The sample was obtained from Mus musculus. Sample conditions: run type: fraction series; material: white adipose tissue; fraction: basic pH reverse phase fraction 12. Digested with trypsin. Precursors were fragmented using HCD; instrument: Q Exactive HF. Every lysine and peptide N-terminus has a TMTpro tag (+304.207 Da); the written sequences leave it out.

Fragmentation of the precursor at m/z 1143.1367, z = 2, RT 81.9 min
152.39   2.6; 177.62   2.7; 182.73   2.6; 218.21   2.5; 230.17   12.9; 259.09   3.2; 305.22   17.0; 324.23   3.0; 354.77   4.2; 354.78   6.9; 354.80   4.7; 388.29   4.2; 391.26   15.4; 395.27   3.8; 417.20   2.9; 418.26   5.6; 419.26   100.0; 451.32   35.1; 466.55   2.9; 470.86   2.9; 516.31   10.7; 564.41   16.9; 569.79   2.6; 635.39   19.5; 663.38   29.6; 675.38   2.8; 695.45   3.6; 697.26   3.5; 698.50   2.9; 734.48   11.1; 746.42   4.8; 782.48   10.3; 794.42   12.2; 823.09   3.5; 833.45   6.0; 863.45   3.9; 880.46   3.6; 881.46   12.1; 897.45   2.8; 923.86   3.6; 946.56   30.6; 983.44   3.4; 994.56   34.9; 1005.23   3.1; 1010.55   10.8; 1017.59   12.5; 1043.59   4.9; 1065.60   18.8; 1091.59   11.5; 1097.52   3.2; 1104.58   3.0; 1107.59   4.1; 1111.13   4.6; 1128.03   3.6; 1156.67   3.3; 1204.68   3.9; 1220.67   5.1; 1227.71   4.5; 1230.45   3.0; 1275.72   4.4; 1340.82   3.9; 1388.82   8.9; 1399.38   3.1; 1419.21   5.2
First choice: NPFM(+15.99)SPLLAPDSMLK
Estimated confidence: 90%
Not ruled out: NPFMSP(+15.99)LLAPDSMLK (10%)
The peaks do not settle the modification site.
Mods: oxidation on M4 | Formula: C91[13C]14H171N19[15N]4O28S2 | Calculated mass: 2284.2456 Da | Bonds covered: 11 of 14 | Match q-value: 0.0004 | Species: Mus musculus
Interpreted peaks for the leading candidate: 305.22 tag ion, 324.23 int PLL, 391.26 a(1), 395.27 int PLLA, 419.26 b(1), 451.32 y(1), 516.31 b(2), 564.41 y(2), 635.39 a(3), 663.38 b(3), 695.45 y(3), 746.42 b(4)-CH4SO, 782.48 y(4), 833.45 b(5)-CH4SO, 897.45 b(5), 994.56 y(6), 1043.59 b(7)-CH4SO, 1065.60 y(7), 1107.59 b(7), 1111.13 precursor-CH4SO(2+), 1156.67 b(8)-CH4SO, 1220.67 b(8), 1227.71 b(9)-CH4SO, 1388.82 y(10)